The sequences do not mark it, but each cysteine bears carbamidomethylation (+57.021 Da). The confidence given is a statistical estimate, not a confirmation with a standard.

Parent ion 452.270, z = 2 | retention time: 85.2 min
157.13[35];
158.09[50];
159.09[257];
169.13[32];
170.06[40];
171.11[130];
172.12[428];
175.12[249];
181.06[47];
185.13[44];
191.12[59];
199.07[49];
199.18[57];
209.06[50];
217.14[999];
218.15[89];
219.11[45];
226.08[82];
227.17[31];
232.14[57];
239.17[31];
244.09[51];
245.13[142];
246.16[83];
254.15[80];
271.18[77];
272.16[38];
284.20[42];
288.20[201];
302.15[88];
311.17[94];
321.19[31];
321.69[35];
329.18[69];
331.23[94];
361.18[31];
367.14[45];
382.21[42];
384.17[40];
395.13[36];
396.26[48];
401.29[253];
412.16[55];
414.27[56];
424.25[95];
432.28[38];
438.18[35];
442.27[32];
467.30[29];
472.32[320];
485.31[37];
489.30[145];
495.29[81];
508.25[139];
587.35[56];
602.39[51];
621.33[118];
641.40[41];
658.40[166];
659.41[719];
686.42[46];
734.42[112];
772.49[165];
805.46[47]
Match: MLGLGTLAK (confidence 99%)
PTMs: none | Calculated mass: 902.5259 Da | Source protein: Protein translocase subunit SecA 1 (secA1, Q5LWK0) | Residues: 1-9 | Protein's organism: Ruegeria pomeroyi | Observed mass: 902.525 Da | Order not fixed by the main ion series: A8-K9
Peak assignments: a2 = 217.14, y2 = 218.15, b2 = 245.13, int LGL = 284.20, b3 = 302.15, y7-NH3 2+ = 321.69, int GLGT = 329.18, y3 = 331.23, y4-H2O = 414.27, y4 = 432.28, y5 = 489.30, y6 = 602.39, y7-H2O = 641.40, y7 = 659.41, y8 = 772.49

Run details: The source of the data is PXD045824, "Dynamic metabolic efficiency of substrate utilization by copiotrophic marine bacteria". The study covers Alteromonas macleodii and Ruegeria pomeroyi DSS-3. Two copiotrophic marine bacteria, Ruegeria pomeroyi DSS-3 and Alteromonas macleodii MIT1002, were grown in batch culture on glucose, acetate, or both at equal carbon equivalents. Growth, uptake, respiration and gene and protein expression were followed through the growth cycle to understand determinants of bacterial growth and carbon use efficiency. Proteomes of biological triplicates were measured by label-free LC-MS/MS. Recorded for this sample: strain: DSS-3; material: cells; medium: acetate. Digestion: trypsin. Acquired on Orbitrap Fusion.